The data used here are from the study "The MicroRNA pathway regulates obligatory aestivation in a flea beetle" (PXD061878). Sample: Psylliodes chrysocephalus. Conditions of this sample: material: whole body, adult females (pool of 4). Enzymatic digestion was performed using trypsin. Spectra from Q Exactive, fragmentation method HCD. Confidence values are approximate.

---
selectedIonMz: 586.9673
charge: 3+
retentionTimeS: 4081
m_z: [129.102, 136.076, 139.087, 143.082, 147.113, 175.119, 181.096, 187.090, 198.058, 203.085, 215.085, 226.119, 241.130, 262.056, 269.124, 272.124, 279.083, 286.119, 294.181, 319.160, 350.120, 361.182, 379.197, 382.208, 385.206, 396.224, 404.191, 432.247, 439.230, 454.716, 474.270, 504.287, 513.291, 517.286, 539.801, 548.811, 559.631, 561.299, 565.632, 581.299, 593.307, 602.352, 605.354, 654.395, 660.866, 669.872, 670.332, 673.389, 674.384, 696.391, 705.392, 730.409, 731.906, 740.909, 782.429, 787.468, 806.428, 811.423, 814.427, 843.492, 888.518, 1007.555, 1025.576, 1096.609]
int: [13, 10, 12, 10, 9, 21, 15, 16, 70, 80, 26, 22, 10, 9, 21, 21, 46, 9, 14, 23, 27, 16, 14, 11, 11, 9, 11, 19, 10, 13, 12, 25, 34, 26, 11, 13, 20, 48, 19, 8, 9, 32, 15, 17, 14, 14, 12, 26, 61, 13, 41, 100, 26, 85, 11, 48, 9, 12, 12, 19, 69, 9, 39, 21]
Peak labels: 175.119 y1; 361.182 y3; 181.096 y3++; 474.270 y4; 561.299 y5; 674.384 y6; 787.468 y7; 888.518 y8; 1025.576 y9; 513.291 y9++; 1096.609 y10; 548.811 y10++; 605.354 y11++; 669.872 y12++; 705.392 y13++; 740.909 y14++; 814.427 y15++; 279.083 b2; 350.120 b3; 1007.555 y9-H2O; 504.287 y9-H2O++; 539.801 y10-H2O++; 660.866 y12-H2O++; 696.391 y13-H2O++; 731.906 y14-H2O++; 782.429 y15-CH4SO++; 215.085 b2-CH4SO; 565.632 prec-CH4SO+++; 581.299 prec-NH3+++; 143.082 internal-AA; 272.124 internal-AAE; 385.206 internal-AAEL
Best candidate: MM(ox)AAELAHTLLSLGER
Confidence: 0.80
Alternative assignments: M(ox)MAAELAHTLLSLGER 0.20
The doubt is over which residue is modified.
Source protein: Myosin light chain alkali (PSYICH_LOCUS12988, A0A9P0GK47)
Protein positions: 101-116
Organism: Psylliodes chrysocephalus